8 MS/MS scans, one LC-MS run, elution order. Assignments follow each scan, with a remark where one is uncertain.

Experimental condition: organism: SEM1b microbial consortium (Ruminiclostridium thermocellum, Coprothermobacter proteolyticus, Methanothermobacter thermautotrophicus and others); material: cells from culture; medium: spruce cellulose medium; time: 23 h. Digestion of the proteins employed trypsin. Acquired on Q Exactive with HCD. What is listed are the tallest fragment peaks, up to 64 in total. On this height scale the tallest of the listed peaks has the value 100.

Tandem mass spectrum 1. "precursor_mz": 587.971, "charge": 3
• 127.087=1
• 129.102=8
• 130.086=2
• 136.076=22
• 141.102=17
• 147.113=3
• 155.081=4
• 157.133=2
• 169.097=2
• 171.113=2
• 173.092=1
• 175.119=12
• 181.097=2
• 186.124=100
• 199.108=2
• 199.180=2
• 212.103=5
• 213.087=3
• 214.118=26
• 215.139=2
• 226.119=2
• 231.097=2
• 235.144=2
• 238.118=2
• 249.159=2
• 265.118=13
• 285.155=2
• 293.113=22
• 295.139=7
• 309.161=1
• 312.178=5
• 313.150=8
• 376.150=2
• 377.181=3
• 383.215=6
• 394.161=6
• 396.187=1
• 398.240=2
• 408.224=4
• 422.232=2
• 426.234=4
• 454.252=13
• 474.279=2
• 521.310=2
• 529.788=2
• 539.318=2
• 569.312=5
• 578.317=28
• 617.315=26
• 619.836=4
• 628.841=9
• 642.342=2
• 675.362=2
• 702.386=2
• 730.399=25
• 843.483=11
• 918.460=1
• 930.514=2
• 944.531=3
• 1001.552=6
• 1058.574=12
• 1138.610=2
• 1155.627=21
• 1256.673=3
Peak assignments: 175.119 y_1 +R, 312.178 y_2 +H, 383.215 y_3 +A, 454.252 y_4 +A, 617.315 y_5 +Y, 309.161 y_5^2+, 730.399 y_6 +L, 843.483 y_7 +I, 944.531 y_8 +T, 1001.552 y_9 +G, 1058.574 y_10 +G, 529.788 y_10^2+, 1155.627 y_11 +P, 578.317 y_11^2+, 1256.673 y_12 +T, 628.841 y_12^2+, 214.118 b_2 +(cam)-GV, 377.181 b_3 +Y, 1138.610 y_11-17, 569.312 y_11-18^2+, 619.836 y_12-18^2+, 186.124 a_2, 127.087 internal-PG-28, 155.081 internal-PG, 171.113 internal-TP-28, 181.097 internal-TP-18, 199.108 internal-TP, 212.103 internal-PGG, 213.087 internal-ET-18, 215.139 internal-TI, 231.097 internal-ET, 265.118 internal-YE-28, 293.113 internal-YE, 313.150 internal-TPGG, 376.150 internal-YET-18, 394.161 internal-YET, 426.234 internal-PGGTI, 539.318 internal-PGGTIL, 136.076 imm Y
Best match: (cam)-GVYETPGGTILYAAHR (70%)
Neutral mass: 1760.891 Da

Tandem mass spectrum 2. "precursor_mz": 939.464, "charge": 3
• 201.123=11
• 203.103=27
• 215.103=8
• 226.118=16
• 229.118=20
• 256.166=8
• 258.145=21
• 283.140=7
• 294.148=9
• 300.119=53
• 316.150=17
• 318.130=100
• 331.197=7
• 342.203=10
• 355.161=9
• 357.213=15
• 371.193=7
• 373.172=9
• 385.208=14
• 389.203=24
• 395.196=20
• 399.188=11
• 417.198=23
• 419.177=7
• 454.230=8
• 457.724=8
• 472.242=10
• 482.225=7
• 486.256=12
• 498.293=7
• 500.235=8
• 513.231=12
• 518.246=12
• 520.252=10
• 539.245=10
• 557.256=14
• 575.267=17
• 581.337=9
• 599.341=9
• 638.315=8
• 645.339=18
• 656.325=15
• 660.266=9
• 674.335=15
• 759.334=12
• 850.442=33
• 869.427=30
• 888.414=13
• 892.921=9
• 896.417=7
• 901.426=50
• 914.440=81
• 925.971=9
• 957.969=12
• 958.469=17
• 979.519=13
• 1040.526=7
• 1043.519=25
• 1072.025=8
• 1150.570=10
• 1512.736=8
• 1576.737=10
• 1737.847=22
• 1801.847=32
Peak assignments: 294.148 y_2 +M(ox)K, 395.196 y_3 +T, 645.339 y_5 +HI, 914.440 y_8 +PGD, 457.724 y_8^2+, 901.426 y_16^2+, 1072.025 y_19^2+ +VEL, 203.103 b_2 +TT, 318.130 b_3 +D, 417.198 b_4 +V, 518.246 b_5 +T, 575.267 b_6 +G, 674.335 b_7 +V, 331.197 y_3-64, 581.337 y_5-64, 850.442 y_8-64, 300.119 b_3-18, 399.188 b_4-18, 500.235 b_5-18, 557.256 b_6-18, 656.325 b_7-18, 389.203 a_4, 201.123 internal-VT, 215.103 internal-DV, 226.118 internal-PQ, 229.118 internal-VE, 256.166 internal-GVV, 258.145 internal-VTG, 283.140 internal-PQG, 316.150 internal-TDV, 342.203 internal-VEL, 357.213 internal-VTGV, 373.172 internal-DVTG, 385.208 internal-GVVE, 520.252 internal-PGDHI
Best match: TTDVTGVVELPQGTE(me)MVMPGDHITM(ox)K (75%)
Neutral mass: 2815.370 Da

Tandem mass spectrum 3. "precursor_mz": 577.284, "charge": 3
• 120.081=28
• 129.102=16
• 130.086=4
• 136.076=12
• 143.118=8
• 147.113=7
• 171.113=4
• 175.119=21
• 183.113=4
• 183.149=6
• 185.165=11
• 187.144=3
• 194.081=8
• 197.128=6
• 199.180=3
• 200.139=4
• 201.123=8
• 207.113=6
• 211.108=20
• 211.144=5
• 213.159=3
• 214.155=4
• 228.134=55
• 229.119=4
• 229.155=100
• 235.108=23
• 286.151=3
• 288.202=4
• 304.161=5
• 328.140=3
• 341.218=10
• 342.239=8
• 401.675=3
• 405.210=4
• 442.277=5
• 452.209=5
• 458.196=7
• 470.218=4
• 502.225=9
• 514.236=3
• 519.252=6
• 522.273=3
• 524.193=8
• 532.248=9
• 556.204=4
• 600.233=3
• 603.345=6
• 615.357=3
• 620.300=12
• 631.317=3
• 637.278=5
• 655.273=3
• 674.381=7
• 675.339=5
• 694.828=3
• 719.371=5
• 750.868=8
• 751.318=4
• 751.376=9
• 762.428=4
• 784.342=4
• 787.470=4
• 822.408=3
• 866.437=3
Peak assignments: 175.119 y_1 +R, 304.161 y_2 +E, 405.210 y_3 +T, 519.252 y_4 +N, 620.300 y_5 +T, 719.371 y_6 +V, 866.437 y_7 +F, 228.134 b_2 +VQ, 341.218 b_3 +L, 751.318 b_7, 286.151 y_2-18, 502.225 y_4-17, 211.108 b_2-17, 200.139 a_2, 120.081 imm F
Best match: VQLVGDDLFVTNTER plus an aluminium ion in place of three protons (+23.958 Da), site not determined (90%)
Source protein: Enolase (eno, F4LQU7) | Neutral mass: 1728.830 Da

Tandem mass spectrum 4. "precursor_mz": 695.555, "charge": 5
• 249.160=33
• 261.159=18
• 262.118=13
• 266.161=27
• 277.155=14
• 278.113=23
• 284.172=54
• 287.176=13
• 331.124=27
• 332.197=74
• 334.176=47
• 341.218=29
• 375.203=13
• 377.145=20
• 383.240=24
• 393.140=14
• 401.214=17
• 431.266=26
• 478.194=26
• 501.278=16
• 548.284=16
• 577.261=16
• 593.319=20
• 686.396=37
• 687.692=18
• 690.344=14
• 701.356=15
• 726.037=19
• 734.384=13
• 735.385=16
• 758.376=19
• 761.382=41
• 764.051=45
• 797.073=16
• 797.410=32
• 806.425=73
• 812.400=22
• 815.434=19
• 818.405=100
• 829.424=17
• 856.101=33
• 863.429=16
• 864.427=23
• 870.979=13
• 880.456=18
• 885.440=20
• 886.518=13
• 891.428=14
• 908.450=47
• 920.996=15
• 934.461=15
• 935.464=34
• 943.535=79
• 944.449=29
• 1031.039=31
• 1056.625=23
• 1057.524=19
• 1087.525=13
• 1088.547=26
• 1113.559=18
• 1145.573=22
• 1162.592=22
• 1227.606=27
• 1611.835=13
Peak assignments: 284.172 y_2 +HK, 383.240 y_3 +V, 829.424 y_7, 944.449 y_8 +D, 593.319 y_10^2+ +KL, 701.356 y_12^2+ +TD, 1611.835 y_14 +PI, 806.425 y_14^2+, 920.996 y_16^2+ +TK, 1031.039 y_18^2+ +GY, 687.692 y_18^3+, 1088.547 y_19^2+ +N(deam), 726.037 y_19^3+, 1145.573 y_20^2+ +N, 764.051 y_20^3+, 818.405 y_21^3+ +Y, 856.101 y_22^3+ +L, 332.197 b_3 +AFI, 431.266 b_4 +V, 761.382 b_7 +TDN, 908.450 b_8 +F, 266.161 y_2-18, 812.400 y_7-17, 891.428 b_8-17, 880.456 a_8, 249.160 internal-LY-28, 261.159 internal-FI, 262.118 internal-NF, 277.155 internal-LY, 278.113 internal-YN, 331.124 internal-TDN, 375.203 internal-NFL, 377.145 internal-DNF, 393.140 internal-YNN(deam), 478.194 internal-TDNF
Best match: AFIVTDNFLYNN(deam)GYTKPITDKLDEM(ox)GIVHK (95%)
PTMs: deamidation on N12 and oxidation on M25 | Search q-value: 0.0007 | Source protein: Aldehyde-alcohol dehydrogenase (Cthe_0423, A3DCI2) | Neutral mass: 3472.739 Da | Residues whose order the peaks leave open: A1-I3, T5-N7, G13-Y14, T15-K16, P17-I18, T19-D20, K21-L22, E24-I27, H29-K30

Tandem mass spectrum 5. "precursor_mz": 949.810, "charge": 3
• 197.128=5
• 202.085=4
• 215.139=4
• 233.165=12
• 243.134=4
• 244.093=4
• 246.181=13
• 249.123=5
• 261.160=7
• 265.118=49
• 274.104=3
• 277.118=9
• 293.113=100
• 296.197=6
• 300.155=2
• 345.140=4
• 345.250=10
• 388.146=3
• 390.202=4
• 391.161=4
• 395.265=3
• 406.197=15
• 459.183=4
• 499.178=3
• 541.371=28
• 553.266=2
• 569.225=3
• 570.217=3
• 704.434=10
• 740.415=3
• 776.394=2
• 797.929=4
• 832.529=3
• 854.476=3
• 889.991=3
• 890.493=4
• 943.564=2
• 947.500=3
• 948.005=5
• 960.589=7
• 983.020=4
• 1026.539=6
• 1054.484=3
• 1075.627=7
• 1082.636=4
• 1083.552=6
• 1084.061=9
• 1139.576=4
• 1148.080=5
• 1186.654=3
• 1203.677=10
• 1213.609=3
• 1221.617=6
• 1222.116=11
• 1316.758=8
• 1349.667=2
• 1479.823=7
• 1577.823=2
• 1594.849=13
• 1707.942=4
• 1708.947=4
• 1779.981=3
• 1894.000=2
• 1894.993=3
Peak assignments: 246.181 y_2 +VK, 345.250 y_3 +V, 541.371 y_5 +PV, 704.434 y_6 +Y, 832.529 y_7 +K, 960.589 y_8 +Q, 1075.627 y_9 +D, 1203.677 y_10 +Q, 1316.758 y_11 +L, 1479.823 y_12 +Y, 740.415 y_12^2+, 1594.849 y_13 +N(deam), 797.929 y_13^2+, 1707.942 y_14 +I, 854.476 y_14^2+, 889.991 y_15^2+ +A, 1894.000 y_16 +D, 947.500 y_16^2+, 983.020 y_17^2+ +A, 1026.539 y_18^2+ +S, 1083.552 y_19^2+ +N, 1148.080 y_20^2+ +E, 1221.617 y_21^2+ +F, 293.113 b_2 +YE, 406.197 b_3 +I, 553.266 b_4 +F, 943.564 y_8-17, 1186.654 y_10-17, 1577.823 y_13-17, 1139.576 y_20-17^2+, 265.118 a_2, 197.128 internal-PV, 215.139 internal-EI-28, 233.165 internal-IF-28, 243.134 internal-EI, 244.093 internal-EN, 249.123 internal-FE-28, 261.160 internal-IF, 274.104 internal-SAD, 277.118 internal-FE, 296.197 internal-PVV, 300.155 internal-DAI, 345.140 internal-SADA, 388.146 internal-NSAD, 390.202 internal-EIF, 391.161 internal-FEN, 395.265 internal-PVVV, 890.493 y_15^2+ isotope, 948.005 y_16^2+ isotope, 1084.061 y_19^2+ isotope, 1222.116 y_21^2+ isotope, 1708.947 y_14 isotope, 1894.993 y_16 isotope
Best match: YEIFENSADAIN(deam)YLQDQKYPVVVK (99%)
PTMs: deamidation on N12 | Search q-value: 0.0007 | Source protein: Phosphoribosylamine--glycine ligase (purD, A3DEU8) | Neutral mass: 2846.408 Da | Residues whose order the peaks leave open: Y1-E2, P20-V21, V23-K24

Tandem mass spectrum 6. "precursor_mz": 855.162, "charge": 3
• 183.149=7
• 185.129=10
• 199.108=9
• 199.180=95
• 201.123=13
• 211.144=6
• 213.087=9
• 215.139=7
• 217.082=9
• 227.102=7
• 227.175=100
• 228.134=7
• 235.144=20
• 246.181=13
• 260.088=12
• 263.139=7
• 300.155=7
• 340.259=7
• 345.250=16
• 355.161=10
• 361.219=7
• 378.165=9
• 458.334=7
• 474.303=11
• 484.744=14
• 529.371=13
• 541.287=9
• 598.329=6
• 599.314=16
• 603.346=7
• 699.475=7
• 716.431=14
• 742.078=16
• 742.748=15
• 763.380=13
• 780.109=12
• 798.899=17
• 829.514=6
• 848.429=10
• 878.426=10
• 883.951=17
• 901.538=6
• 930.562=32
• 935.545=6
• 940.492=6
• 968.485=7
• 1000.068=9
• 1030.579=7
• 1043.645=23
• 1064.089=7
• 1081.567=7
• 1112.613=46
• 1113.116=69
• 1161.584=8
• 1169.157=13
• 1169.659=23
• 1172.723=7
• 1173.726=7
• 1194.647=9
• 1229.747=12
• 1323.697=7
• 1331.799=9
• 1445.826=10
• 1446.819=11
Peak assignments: 246.181 y_2 +VK, 345.250 y_3 +V, 458.334 y_4 +I, 529.371 y_5 +A, 699.475 y_7 +AV, 901.538 y_9 +SD, 1030.579 y_10 +E, 935.545 y_17^2+, 1064.089 y_19^2+ +QQ(deam), 1112.613 y_20^2+ +P, 742.078 y_20^3+, 1169.157 y_21^2+ +L, 227.175 b_2 +LI, 340.259 b_3 +L, 199.180 a_2, 355.161 internal-PQQ(deam), 1113.116 y_20^2+ isotope, 1169.659 y_21^2+ isotope
Best match: LILPQQ(deam)QTIRDILESDAVAIVVK (65%) / LILPQ(deam)QQTIRDILESDAVAIVVK (15%) / LILPQQQ(deam)TIRDILESDAVAIVVK (15%)
The fragments leave the site open.
Source protein: Small GTP-binding protein (Cthe_0042, A3DBF4) | Neutral mass: 2562.464 Da

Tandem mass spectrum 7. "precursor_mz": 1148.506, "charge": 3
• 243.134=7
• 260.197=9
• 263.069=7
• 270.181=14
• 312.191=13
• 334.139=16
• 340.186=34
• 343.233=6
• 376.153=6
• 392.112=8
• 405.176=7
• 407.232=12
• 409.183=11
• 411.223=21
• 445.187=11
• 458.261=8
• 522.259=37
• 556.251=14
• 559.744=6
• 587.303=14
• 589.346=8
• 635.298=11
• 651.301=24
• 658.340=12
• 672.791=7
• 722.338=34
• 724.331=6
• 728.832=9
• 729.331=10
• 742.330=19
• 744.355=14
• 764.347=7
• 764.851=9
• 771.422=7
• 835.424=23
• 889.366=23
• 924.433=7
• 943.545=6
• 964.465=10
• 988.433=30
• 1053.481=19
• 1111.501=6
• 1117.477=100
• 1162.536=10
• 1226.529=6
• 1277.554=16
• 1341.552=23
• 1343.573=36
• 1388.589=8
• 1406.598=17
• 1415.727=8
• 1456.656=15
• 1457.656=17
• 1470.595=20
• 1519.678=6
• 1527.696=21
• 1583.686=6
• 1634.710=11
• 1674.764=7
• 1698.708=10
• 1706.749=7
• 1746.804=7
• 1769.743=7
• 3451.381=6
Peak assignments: 260.197 y_2 +LK, 1111.501 y_9, 1226.529 y_10 +D, 1341.552 y_11 +D, 1470.595 y_12 +E, 1583.686 y_13 +L, 1698.708 y_14 +D, 1769.743 y_15 +A, 409.183 b_4, 556.251 b_5 +F, 742.330 b_6 +W, 889.366 b_7 +M(ox), 445.187 b_7^2+, 988.433 b_8 +V, 1117.477 b_9 +E, 1343.573 b_11 +PE, 1456.656 b_12 +I, 728.832 b_12^2+, 1527.696 b_13 +A, 764.347 b_13^2+, 1674.764 b_14 +F, 924.433 b_8-64, 1053.481 b_9-64, 243.134 internal-EI, 334.139 internal-FAD, 340.186 internal-PEI, 376.153 internal-M(ox)VE, 405.176 internal-AFAD, 411.223 internal-PEIA, 729.331 b_12^2+ isotope, 764.851 b_13^2+ isotope, 1457.656 b_12 isotope
Best match: HAAEFWM(ox)VEPEIAFADLEDDM(diox)ELAEDMLK (75%) / HAAEFWM(ox)VEPEIAFADLEDDMELAEDM(diox)LK (5%)
The fragments leave the site open.
Source protein: Asparagine--tRNA ligase (asnS, A3DBI2) | Neutral mass: 3442.496 Da

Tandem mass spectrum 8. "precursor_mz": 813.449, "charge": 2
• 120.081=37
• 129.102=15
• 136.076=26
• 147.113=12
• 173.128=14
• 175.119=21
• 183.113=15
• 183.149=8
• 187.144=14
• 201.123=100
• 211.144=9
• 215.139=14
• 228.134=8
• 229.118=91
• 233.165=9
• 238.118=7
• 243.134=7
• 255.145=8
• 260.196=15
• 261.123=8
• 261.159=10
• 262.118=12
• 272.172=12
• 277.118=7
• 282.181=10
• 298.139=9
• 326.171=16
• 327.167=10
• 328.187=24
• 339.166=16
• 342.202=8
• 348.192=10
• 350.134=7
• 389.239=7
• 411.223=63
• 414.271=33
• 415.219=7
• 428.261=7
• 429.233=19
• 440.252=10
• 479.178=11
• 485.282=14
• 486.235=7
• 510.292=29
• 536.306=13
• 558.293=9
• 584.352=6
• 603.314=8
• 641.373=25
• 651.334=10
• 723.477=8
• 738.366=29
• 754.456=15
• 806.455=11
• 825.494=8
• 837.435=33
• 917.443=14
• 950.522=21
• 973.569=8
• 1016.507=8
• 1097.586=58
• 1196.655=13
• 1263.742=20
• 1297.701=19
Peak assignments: 147.113 y_1 +K, 260.196 y_2 +L, 389.239 y_3 +E, 536.306 y_4 +F, 651.334 y_5 +D, 738.366 y_6 +S, 837.435 y_7 +V, 950.522 y_8 +I, 1097.586 y_9 +F, 1196.655 y_10 +V, 1297.701 y_11 +T, 229.118 b_2 +DL, 328.187 b_3 +V, 429.233 b_4 +T, 129.102 y_1-18, 411.223 b_4-18, 510.292 b_5-18, 201.123 a_2, 215.139 internal-EL-28, 233.165 internal-FI-28, 243.134 internal-EL, 261.159 internal-FI, 277.118 internal-FE, 348.192 internal-TVF, 350.134 internal-SDF, 415.219 internal-IVSD, 479.178 internal-SDFE, 120.081 imm F
Best match: DLVTVFIVSDFELK via the M+1 peak (99%)
PTMs: none | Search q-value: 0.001 | Source protein: Isoleucine--tRNA ligase (ileS, A3DDJ3) | Neutral mass: 1624.883 Da (M+1 peak) | Residues whose order the peaks leave open: D1-L2